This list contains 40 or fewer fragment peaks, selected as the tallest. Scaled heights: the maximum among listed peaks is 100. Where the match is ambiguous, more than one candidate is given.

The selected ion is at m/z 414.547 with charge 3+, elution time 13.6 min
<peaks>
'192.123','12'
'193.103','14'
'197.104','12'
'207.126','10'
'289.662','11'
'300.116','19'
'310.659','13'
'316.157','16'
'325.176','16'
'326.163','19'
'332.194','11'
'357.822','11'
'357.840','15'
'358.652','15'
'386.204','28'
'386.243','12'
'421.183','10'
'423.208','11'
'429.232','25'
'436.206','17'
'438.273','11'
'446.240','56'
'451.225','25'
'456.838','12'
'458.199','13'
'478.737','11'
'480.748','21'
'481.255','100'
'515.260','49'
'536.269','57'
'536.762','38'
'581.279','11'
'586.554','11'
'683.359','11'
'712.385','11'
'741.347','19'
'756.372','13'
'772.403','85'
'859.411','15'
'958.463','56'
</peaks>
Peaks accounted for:
y4 446.240
y7 +P(+15.99)GR 772.403
y8++ +E 451.225
y9 +G 958.463
y10++ +P(+15.99) 536.269
y10+++ 357.840
y3-NH3 316.157
int(P(+15.99)GE) 300.116
First choice: GLP(+15.99)GEP(+15.99)GRP(+15.99)GTR (prob. 40%)
Observed mass: 1240.619 Da

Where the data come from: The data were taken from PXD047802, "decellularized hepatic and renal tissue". organism=Mus musculus. Digestion: trypsin. Spectra from impact II.